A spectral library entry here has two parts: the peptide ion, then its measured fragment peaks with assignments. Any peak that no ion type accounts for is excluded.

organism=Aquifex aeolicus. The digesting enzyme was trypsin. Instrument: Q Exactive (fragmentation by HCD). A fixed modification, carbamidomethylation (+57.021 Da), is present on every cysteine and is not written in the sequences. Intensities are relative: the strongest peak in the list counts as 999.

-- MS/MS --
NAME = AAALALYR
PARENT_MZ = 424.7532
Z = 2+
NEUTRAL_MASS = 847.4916
157.133; 220 int. AL-CO
158.092; 57 y1-NH3
175.119; 338 y1
185.129; 99 int. AL
214.118; 377 b3
256.166; 105 int. AAL
321.155; 122 y2-NH3
327.202; 58 b4
338.182; 103 y2
451.266; 221 y3
522.303; 999 y4
635.386; 520 y5
706.424; 739 y6
777.462; 101 y7
Chance of being right: 99%

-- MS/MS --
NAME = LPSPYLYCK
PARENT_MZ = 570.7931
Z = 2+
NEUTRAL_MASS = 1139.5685
183.149; 236 a2
211.144; 244 b2
298.174; 88 b3
307.143; 219 y2
348.156; 86 int. SPY
374.207; 96 int. PYL
422.205; 519 y6++
470.207; 272 y3
514.248; 339 y8++
583.288; 263 y4
746.349; 237 y5
843.406; 999 y6
930.437; 547 y7
1027.489; 207 y8
Chance of being right: 99%

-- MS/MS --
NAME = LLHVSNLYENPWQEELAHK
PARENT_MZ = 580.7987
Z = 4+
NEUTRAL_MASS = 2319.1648
159.091; 423 imm. W
199.181; 206 a2
256.144; 249 int. PW-CO
284.139; 314 int. PW
284.171; 200 y2
293.112; 198 int. YE
355.209; 164 y3
364.234; 292 b3
463.302; 206 b4
569.288; 999 y9++
597.334; 153 y5
626.310; 320 y10++
646.373; 236 b6-H2O
664.378; 621 b6
726.375; 477 y6
777.460; 970 b7
836.422; 322 y7-H2O
854.436; 470 y7
1040.517; 262 y8
1137.564; 400 y9
Chance of being right: 99%